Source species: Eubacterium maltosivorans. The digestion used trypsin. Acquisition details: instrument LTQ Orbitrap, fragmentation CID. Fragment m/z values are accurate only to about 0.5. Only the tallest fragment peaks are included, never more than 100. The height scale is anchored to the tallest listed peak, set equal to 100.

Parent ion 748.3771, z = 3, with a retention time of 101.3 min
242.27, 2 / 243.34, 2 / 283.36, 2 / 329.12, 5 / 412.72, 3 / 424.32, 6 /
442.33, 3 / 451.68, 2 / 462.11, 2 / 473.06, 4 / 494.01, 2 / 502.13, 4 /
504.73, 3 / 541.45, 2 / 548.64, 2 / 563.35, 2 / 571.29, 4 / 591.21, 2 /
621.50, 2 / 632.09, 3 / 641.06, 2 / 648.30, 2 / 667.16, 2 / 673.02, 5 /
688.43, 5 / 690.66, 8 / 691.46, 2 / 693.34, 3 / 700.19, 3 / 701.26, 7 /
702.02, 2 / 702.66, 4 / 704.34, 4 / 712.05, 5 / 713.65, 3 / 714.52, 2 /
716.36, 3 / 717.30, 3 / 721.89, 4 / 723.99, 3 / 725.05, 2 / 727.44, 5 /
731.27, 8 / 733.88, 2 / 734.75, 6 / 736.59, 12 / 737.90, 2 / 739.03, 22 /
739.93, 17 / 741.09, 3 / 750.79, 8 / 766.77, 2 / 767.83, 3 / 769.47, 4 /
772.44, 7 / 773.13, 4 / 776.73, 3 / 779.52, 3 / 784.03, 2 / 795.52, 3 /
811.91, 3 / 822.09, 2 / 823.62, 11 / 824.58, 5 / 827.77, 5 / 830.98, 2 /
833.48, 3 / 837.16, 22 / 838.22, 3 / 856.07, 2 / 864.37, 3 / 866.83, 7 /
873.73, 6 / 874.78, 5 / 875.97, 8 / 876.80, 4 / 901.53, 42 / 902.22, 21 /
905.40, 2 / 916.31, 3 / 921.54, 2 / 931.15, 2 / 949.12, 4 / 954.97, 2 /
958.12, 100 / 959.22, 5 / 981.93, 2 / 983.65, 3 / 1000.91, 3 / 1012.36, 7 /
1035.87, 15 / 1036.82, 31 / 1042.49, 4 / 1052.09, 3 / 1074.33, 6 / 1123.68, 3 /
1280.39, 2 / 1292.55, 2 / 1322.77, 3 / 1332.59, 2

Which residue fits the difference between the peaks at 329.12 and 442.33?
Gap of 113.21 observed, consistent with residue mass 113.08 for leucine or isoleucine (L/I).

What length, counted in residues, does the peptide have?
19 residues long.

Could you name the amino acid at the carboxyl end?
R = arginine.

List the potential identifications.
ATGVLEEYEENGKPYFQLR
P(correct): 0.99
Not ruled out: nothing close

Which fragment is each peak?
563.35: y4; 823.62: y6; 690.66: y11(2+); 772.44: y12(2+); 837.16: y13(2+); 901.53: y14(2+); 958.12: y15(2+); 1035.87: y17(2+); 329.12: b4; 442.33: b5; 571.29: b6; 1292.55: b12; 750.79: b14-18(2+) or b14-17(2+); 824.58: y6 isotope

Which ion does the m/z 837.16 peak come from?
At m/z 837.16 the ion is y13(2+), which denotes the last 13 residues (EYEENGKPYFQLR), charge 2+.

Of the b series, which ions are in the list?
b4, b5, b6 and b12.

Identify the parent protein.
DUF1980 domain-containing protein (CPZ25_015325, A0A4P9CCN7), residues 132 to 150.

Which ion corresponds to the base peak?
The identity of the m/z 958.12 peak is y15(2+): the last 15 residues (LEEYEENGKPYFQLR), charge 2+.